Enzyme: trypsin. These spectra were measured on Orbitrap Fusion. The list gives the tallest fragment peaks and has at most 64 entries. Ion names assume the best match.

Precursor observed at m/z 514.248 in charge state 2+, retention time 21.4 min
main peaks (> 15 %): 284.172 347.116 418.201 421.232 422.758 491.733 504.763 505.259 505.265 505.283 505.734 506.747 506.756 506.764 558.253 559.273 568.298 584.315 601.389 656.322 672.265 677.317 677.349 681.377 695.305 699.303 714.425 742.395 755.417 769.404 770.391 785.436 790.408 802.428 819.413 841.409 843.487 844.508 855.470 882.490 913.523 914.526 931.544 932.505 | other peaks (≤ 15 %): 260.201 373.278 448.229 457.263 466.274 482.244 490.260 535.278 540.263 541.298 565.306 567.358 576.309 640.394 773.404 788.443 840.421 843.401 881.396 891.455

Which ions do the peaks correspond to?
284.172 (y2 +HK) | 421.232 (y3 +H) | 568.298 (y4 +F) | 681.377 (y5 +L) | 841.409 (y6 +C(+57.02)) | 347.116 (b2 +WC(+57.02)) | 881.396 (b6) | 505.734 (p-NH3^2) | 535.278 (int. LFHH) | 558.253 (int. C(+57.02)LFH)

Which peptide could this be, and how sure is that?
{"WC(+57.02)LFHHK": 0.99}

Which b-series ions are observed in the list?
b2 and b6.

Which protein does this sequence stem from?
Phosphomethylpyrimidine synthase (thiC, A0A246GEK3, Flavobacterium columnare), residues 344 to 350; number of other genes with the same peptide: 2.